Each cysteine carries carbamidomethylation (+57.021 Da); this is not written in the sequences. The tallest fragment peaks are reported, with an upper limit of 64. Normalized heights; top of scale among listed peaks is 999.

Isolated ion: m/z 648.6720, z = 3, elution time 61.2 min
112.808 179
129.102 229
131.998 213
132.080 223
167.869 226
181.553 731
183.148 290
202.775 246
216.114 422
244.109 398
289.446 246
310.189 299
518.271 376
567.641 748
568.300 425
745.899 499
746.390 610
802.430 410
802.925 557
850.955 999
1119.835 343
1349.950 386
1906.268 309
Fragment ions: y5 = 518.271, y13++ = 745.899, y14++ +L = 802.430, y15++ +P = 850.955, y15+++ = 567.641, b2 +GW = 244.109, a2 = 216.114, y14++ M+1 = 802.925
Shortlist: {"GWPLELLCEKSIGTANR": 0.90}
PTMs: only the fixed ones | Elemental formula: C85H138N24O26S | Theoretical neutral mass: 1942.9935 Da | Matched intensity: 47% | Bond coverage: 4 of 16 | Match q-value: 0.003

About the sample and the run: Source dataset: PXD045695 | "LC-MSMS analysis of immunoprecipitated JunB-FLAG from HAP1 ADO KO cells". Biological source: Homo sapiens. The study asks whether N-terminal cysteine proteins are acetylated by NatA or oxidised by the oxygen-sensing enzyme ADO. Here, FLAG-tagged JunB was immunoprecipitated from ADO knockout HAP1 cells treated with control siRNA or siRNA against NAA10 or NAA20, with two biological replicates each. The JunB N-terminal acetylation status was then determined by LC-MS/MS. Cleaved with trypsin. Mass spectrometer: Orbitrap Eclipse. Fragmentation method: HCD.